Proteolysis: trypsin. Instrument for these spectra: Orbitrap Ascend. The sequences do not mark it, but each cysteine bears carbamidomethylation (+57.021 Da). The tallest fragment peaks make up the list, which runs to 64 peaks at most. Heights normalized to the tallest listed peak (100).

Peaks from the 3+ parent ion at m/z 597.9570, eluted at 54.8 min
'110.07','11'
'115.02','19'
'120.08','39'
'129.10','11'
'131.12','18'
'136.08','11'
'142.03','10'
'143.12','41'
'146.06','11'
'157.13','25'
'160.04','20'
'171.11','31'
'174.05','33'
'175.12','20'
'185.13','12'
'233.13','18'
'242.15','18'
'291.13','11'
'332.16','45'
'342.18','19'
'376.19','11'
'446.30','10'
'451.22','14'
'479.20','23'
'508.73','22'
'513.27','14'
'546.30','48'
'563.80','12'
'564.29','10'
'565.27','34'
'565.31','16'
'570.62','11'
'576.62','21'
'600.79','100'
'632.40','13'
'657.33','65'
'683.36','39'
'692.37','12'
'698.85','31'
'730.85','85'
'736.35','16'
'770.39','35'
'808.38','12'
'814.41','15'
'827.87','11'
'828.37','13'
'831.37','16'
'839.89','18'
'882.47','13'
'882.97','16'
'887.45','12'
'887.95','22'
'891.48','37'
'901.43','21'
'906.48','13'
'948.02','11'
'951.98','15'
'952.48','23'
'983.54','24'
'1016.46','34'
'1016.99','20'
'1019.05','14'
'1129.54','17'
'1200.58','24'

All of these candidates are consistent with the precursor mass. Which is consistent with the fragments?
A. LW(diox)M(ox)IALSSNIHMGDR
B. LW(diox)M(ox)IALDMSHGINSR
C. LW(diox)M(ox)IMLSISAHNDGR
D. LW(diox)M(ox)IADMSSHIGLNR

B
The b and y ions that match come to 12 for A, 19 for B, 8 for C and 10 for D.

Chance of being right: 90%
Labelled peaks:
600.79 y11²⁺
730.85 y13²⁺
657.33 y12²⁺
546.30 y5
332.16 b2
143.12 internal-GI-CO
683.36 y6
770.39 y7
565.27 y10²⁺
1016.46 y9
171.11 internal-GI
698.85 y13-CH4SO²⁺
157.13 internal-IA-CO
1200.58 y11
479.20 b3
508.73 y9²⁺
576.62 p-CH4SO³⁺
901.43 y8
175.12 y1
342.18 y6²⁺
839.89 y14²⁺
1129.54 y10
831.37 y14-NH3²⁺
451.22 y8²⁺
185.13 internal-IA
110.07 imm. H
376.19 y3